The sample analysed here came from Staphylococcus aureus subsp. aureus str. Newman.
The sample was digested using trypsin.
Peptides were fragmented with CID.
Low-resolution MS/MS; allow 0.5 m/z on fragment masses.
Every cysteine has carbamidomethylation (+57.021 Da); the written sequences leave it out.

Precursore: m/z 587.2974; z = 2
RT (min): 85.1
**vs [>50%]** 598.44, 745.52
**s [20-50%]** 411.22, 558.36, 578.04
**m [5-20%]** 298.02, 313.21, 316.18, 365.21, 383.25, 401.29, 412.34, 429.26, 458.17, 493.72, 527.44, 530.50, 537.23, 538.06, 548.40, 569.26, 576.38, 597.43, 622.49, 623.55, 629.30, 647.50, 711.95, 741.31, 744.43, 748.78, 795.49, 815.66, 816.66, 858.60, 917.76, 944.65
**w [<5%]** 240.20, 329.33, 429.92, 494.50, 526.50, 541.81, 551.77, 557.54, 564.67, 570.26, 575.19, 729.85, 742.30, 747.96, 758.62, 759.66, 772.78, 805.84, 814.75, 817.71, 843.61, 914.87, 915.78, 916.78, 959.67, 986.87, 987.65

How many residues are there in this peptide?
It has 11 residues.

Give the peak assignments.
- y3, 313.21
- y5, 527.44
- y6, 598.44
- y7, 745.52
- y8, 858.60
- b3, 316.18
- b4, 429.26
- b5, 576.38
- b6, 647.50
- b4-H2O, 411.22
- b5-H2O, 558.36
- b6-H2O, 629.30
- b7-H2O, 744.43
- a4, 401.29
- a5, 548.40

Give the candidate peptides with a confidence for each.
EGEIFADVTGK[Label:13C(6)15N(2)] (0.99)